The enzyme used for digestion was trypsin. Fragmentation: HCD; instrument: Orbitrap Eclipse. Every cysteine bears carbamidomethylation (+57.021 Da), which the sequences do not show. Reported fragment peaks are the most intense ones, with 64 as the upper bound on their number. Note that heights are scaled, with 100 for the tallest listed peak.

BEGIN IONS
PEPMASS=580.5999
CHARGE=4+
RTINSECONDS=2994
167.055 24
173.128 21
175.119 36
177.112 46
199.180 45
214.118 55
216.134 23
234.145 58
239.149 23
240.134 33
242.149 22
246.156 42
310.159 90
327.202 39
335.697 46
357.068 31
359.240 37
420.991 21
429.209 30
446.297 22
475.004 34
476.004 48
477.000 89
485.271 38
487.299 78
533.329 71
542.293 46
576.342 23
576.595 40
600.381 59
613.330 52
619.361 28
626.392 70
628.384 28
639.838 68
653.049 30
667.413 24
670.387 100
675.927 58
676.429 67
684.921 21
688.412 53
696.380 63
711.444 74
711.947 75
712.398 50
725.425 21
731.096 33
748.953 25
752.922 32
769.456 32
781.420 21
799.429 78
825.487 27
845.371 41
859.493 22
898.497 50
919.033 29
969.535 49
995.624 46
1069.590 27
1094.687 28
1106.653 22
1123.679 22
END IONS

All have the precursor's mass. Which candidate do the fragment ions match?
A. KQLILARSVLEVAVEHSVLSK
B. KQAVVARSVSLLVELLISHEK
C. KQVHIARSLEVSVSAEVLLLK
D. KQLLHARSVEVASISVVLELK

Candidate A, KQLILARSVLEVAVEHSVLSK. Tally of matched b and y ions: 15 for A, 4 for B, 2 for C and 3 for D.

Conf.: very high
Fragment annotation: 234.15: y2 | 446.30: y4 | 533.33: y5 | 670.39: y6 | 335.70: y6++ | 799.43: y7 | 898.50: y8 | 969.54: y9 | 485.27: y9++ | 919.03: y17++ | 688.41: y19+++ | 731.10: y20+++ | 626.39: b11++ | 675.93: b12++ | 711.44: b13++ | 216.13: y2-H2O | 781.42: y7-H2O | 239.15: b2-H2O | 240.13: b2-NH3 | 177.11: b3-NH3++ | 667.41: b12-NH3++ | 576.34: precursor-NH3++++ | 576.60: precursor-NH3++++ iso1 | 676.43: b12++ iso1 | 711.95: b13++ iso1